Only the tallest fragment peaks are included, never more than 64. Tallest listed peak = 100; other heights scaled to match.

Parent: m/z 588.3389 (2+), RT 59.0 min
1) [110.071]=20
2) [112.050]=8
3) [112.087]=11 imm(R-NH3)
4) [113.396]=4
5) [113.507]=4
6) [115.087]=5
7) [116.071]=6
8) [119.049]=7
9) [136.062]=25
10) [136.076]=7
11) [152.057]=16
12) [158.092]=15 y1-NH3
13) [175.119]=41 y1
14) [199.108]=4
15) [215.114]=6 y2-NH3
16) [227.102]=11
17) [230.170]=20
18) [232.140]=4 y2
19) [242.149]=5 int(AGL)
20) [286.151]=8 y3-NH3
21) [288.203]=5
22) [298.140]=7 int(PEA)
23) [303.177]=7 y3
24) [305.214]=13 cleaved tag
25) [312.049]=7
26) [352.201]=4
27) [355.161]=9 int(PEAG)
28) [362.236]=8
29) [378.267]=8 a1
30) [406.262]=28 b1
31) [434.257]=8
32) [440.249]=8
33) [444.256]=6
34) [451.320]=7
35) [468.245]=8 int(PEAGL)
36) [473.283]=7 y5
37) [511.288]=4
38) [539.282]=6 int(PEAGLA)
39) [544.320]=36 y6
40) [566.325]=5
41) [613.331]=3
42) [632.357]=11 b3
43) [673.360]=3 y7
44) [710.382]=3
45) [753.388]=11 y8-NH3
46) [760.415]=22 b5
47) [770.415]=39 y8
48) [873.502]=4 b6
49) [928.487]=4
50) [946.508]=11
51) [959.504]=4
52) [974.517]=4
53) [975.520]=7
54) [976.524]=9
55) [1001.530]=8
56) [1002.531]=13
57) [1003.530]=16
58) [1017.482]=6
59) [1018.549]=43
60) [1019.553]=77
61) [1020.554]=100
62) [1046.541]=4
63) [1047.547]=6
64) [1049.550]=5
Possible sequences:
  [TMTpro]-TPEAGLAGR | 99%
PTMs: a TMTpro tag on the N-terminus
Elemental formula: C44[13C]7H87N13[15N]2O16
Error: +0.1 ppm
Cleavages seen: 8 of 8
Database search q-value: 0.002
Protein: Filamin-binding LIM protein 1 (FBLIM1, Q8WUP2)
Taxon: Homo sapiens

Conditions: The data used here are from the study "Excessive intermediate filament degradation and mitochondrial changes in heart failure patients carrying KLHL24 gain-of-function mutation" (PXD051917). Sample species: Homo sapiens. Digested with trypsin. Instrument: Orbitrap Exploris 480, HCD.